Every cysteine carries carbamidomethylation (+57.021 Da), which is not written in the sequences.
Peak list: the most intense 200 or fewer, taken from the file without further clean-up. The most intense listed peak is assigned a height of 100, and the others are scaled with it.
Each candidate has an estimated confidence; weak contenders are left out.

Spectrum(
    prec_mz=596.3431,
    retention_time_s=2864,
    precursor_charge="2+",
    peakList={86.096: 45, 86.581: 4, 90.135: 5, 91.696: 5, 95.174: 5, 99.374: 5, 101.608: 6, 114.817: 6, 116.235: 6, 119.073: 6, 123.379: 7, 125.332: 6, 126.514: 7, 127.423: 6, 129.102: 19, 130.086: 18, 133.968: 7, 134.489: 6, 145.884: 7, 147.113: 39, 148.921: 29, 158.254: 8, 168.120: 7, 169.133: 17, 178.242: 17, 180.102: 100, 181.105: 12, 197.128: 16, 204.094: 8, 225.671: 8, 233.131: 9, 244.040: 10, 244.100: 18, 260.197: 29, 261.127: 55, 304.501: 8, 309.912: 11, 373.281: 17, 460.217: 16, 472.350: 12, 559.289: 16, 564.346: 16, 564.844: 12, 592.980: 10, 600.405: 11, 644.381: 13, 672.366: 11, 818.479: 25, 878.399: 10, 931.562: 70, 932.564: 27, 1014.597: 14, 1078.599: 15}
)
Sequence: LM(ox)LW(diox)QVLLK, probability 90%
Modified residues: oxidation on M2 and dioxidation on W4
Elemental formula: C56H94N12O14S
Theoretical neutral mass: 1190.6733 Da
Mass error: -1.4 ppm
Explained intensity: 55%
Ions assigned: 147.113: y1; 260.197: y2; 373.281: y3; 472.350: y4; 600.405: y5; 818.479: y6; 931.562: y7; 1078.599: y8; 261.127: b2; 129.102: y1-H2O; 130.086: y1-NH3; 1014.597: y8-CH4SO; 197.128: b2-CH4SO; 233.131: a2; 564.346: p-CH4SO++; 460.217: LW(diox)Q internal; 559.289: LW(diox)QV internal; 86.096: L/I immonium; 564.844: p-CH4SO++ 13C; 932.564: y7 13C

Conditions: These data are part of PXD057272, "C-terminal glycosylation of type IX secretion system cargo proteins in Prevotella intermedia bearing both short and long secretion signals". Source species: Prevotella intermedia ATCC 25611 = DSM 20706. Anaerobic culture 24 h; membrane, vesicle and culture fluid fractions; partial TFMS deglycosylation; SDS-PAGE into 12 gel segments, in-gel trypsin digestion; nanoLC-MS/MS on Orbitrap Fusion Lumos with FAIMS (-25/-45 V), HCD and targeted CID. Sample details: strain: ATCC 25611; medium: brain-heart infusion and tryptic soy broth with hemin, vitamin K and cysteine; time: 24 h growth. The proteins had been digested by trypsin. Run on Orbitrap Fusion Lumos.